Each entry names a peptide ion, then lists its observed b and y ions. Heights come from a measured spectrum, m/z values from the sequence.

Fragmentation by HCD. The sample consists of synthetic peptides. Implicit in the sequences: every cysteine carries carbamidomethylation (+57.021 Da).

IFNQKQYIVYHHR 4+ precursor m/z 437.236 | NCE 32
175.119   50 "y1"
225.122   23 "y3²⁺"
261.160   6 "b2"
306.654   22 "y4²⁺"
312.178   40 "y2"
356.188   15 "y5²⁺"
412.730   5 "y6²⁺"
415.228   4 "y9³⁺"
449.237   63 "y3"
494.262   11 "y7²⁺"
495.928   8 "y11³⁺"
503.261   4 "b4"
544.951   11 "y12³⁺"
558.291   8 "y8²⁺"
567.819   2 "b9²⁺"
612.300   100 "y4"
622.338   22 "y9²⁺"
631.356   4 "b5"
686.368   6 "y10²⁺"
711.369   90 "y5"
743.389   10 "y11²⁺"
759.415   5 "b6"
824.453   24 "y6"
922.478   7 "b7"
987.516   19 "y7"
1115.574   10 "y8"

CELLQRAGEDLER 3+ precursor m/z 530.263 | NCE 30
175.119   21 "y1"
290.081   19 "b2"
403.165   10 "b3"
417.246   10 "y3"
473.241   10 "y8²⁺"
537.270   25 "y9²⁺"
593.812   49 "y10²⁺"
650.354   100 "y11²⁺"
714.876   19 "y12²⁺"
789.374   3 "y7"
945.475   2 "y8"

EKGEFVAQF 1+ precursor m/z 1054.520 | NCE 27
258.145   11 "b2"
294.145   9 "y2"
365.182   9 "y3"
444.209   15 "b4"
591.277   43 "b5"
611.319   17 "y5"
690.346   94 "b6"
761.383   85 "b7"
797.383   11 "y7"
889.441   100 "b8"
925.478   12 "y8"

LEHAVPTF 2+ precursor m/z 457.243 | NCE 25
166.086   74 "y1"
243.134   3 "b2"
267.134   14 "y2"
275.653   1 "b5²⁺"
324.179   14 "b6²⁺"
364.187   37 "y3"
374.703   8 "b7²⁺"
380.193   7 "b3"
451.230   32 "b4"
463.255   1 "y4"
550.298   100 "b5"
647.351   7 "b6"
671.351   1 "y6"
748.399   20 "b7"

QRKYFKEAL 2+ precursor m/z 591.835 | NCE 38
132.102   100 "y1"
203.139   68 "y2"
285.167   37 "b2"
426.248   85 "b6²⁺"
460.277   29 "y4"
490.769   51 "b7²⁺"
526.288   48 "b8²⁺"
576.325   56 "b4"
723.394   84 "b5"
851.489   92 "b6"

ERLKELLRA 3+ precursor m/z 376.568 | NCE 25
236.666   7 "y4²⁺"
246.156   23 "y2"
264.169   5 "b4²⁺"
286.151   19 "b2"
328.690   46 "b5²⁺"
359.240   79 "y3"
365.235   7 "y6²⁺"
385.232   14 "b6²⁺"
399.235   19 "b3"
421.777   4 "y7²⁺"
472.324   100 "y4"
527.330   55 "b4"
601.367   74 "y5"
656.373   11 "b5"

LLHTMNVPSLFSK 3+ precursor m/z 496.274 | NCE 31
147.113   4 "y1"
227.175   1 "b2"
233.145   1 "b4²⁺"
234.145   11 "y2"
247.652   1 "y4²⁺"
298.665   1 "b5²⁺"
339.695   44 "y6²⁺"
355.686   9 "b6²⁺"
364.234   11 "b3"
381.213   17 "y3"
389.229   1 "y7²⁺"
405.221   1 "b7²⁺"
446.250   1 "y8²⁺"
465.282   7 "b4"
494.297   10 "y4"
497.263   1 "b9²⁺"
562.294   1 "y10²⁺"
581.329   26 "y5"
596.323   9 "b5"
630.824   1 "y11²⁺"
678.382   100 "y6"
687.366   1 "y12²⁺"
710.365   55 "b6"
777.451   1 "y7"
809.434   9 "b7"
891.493   1 "y8"
1123.582   1 "y10"

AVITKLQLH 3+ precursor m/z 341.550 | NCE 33
156.077   100 "y1"
171.113   15 "b2"
269.161   35 "y2"
319.703   9 "y5²⁺"
370.227   12 "y6²⁺"
397.219   11 "y3"
426.769   3 "y7²⁺"
510.303   41 "y4"
638.398   19 "y5"
739.446   19 "y6"

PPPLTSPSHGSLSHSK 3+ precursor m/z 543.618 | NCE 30
147.113   8 "y1"
195.113   16 "b2"
234.145   15 "y2"
371.204   5 "y3"
405.250   1 "b4"
426.720   17 "y8²⁺"
457.740   7 "b9²⁺"
458.236   7 "y4"
486.251   5 "b10²⁺"
518.762   11 "y10²⁺"
529.767   2 "b11²⁺"
562.278   7 "y11²⁺"
571.320   4 "y5"
586.309   1 "b12²⁺"
593.329   5 "b6"
612.802   19 "y12²⁺"
629.825   2 "b13²⁺"
658.352   9 "y6"
669.344   13 "y13²⁺"
698.354   4 "b14²⁺"
715.373   35 "y7"
717.870   100 "y14²⁺"
741.870   3 "b15²⁺"
766.397   44 "y15²⁺"
777.414   9 "b8"
852.432   4 "y8"
939.464   4 "y9"
1036.517   10 "y10"
1123.549   5 "y11"
1224.597   5 "y12"

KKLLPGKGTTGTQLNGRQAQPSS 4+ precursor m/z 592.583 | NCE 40
106.050   18 "y1"
129.102   100 "b2²⁺"
193.082   12 "y2"
242.186   5 "b4²⁺"
257.197   21 "b2"
290.135   73 "y3"
370.281   18 "b3"
383.271   10 "b7²⁺"
483.365   31 "b4"
512.829   2 "b10²⁺"
584.348   3 "b17³⁺"
591.864   8 "b12²⁺"
627.034   5 "b18³⁺"
650.713   15 "b19³⁺"
655.893   16 "b13²⁺"
693.399   5 "b20³⁺"
765.535   3 "b7"
830.411   4 "y8"
944.454   3 "y9"
975.566   10 "b19²⁺"
1057.538   3 "y10"

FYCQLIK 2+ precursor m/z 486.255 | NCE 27
147.113   16 "y1"
260.197   8 "y2"
311.139   10 "b2"
331.189   2 "y5²⁺"
373.281   4 "y3"
412.720   10 "y6²⁺"
471.170   3 "b3"
501.340   6 "y4"
599.228   4 "b4"
661.370   100 "y5"
712.312   6 "b5"
824.433   45 "y6"

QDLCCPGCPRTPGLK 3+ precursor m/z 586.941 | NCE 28
147.113   15 "y1"
244.093   8 "b2"
260.197   4 "y2"
357.177   13 "b3"
384.740   3 "y7²⁺"
414.271   2 "y4"
464.755   6 "y8²⁺"
493.266   7 "y9²⁺"
517.208   4 "b4"
541.792   100 "y10²⁺"
621.808   69 "y11²⁺"
701.823   49 "y12²⁺"
758.365   25 "y13²⁺"
768.473   10 "y7"
806.855   6 "b14²⁺"
815.879   10 "y14²⁺"
985.525   4 "y9"
1082.578   8 "y10"

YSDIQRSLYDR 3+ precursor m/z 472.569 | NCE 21
175.119   2 "y1"
227.108   1 "y3²⁺"
251.103   12 "b2"
290.146   1 "y2"
366.130   3 "b3"
382.190   1 "b6²⁺"
405.217   4 "y6²⁺"
425.706   1 "b7²⁺"
453.209   6 "y3"
469.246   10 "y7²⁺"
479.214   1 "b4"
482.248   1 "b8²⁺"
525.788   12 "y8²⁺"
566.293   1 "y4"
583.302   77 "y9²⁺"
626.818   100 "y10²⁺"
653.325   2 "y5"
850.405   1 "b7"

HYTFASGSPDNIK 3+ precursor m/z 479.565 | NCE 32
147.113   15 "y1"
260.197   5 "y2"
275.126   1 "b4²⁺"
293.663   61 "y5²⁺"
301.130   58 "b2"
310.645   3 "b5²⁺"
337.179   6 "y6²⁺"
354.161   3 "b6²⁺"
374.240   18 "y3"
402.177   36 "b3"
489.267   19 "y4"
532.228   6 "b10²⁺"
549.246   51 "b4"
586.320   100 "y5"
620.283   33 "b5"
673.352   14 "y6"
707.315   4 "b6"
730.373   24 "y7"
764.336   12 "b7"
817.405   17 "y8"
851.368   1 "b8"
888.442   2 "y9"